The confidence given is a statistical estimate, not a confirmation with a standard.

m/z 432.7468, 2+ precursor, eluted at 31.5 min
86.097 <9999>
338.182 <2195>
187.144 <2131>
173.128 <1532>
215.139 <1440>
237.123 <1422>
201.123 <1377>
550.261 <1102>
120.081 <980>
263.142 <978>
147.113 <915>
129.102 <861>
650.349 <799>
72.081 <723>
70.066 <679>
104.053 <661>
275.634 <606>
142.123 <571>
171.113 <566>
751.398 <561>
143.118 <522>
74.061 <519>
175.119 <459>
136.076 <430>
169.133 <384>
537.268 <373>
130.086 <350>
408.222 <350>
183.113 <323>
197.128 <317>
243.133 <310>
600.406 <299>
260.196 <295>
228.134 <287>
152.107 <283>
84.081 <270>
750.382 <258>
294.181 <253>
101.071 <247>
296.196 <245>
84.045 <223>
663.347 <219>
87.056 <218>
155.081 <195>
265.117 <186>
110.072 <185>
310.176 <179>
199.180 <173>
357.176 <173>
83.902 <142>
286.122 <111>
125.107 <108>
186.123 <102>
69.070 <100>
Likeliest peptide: LTLENFK (high)
Modified residues: none
Elemental formula: C40H65N9O12
Monoisotopic mass: 863.4753 Da
Matched intensity: 54%
Residues whose order the peaks leave open: none
Peak assignments: 147.113 [y1], 294.181 [y2], 408.222 [y3], 537.268 [y4], 650.349 [y5], 751.398 [y6], 215.139 [b2], 129.102 [y1-H2O], 130.086 [y1-NH3], 197.128 [b2-H2O], 187.144 [a2], 243.133 [int LE], 357.176 [int LEN], 74.061 [immonium T], 84.045 [immonium E-H2O], 84.081 [immonium K-NH3], 86.097 [immonium L/I], 87.056 [immonium N], 120.081 [immonium F]

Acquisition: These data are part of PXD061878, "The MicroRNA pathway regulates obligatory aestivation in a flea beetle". Organism: Psylliodes chrysocephalus. The sample: material: whole body, adult females (pool of 4). Enzyme used for proteolysis: trypsin. Tandem mass spectra were obtained on Q Exactive by means of HCD fragmentation.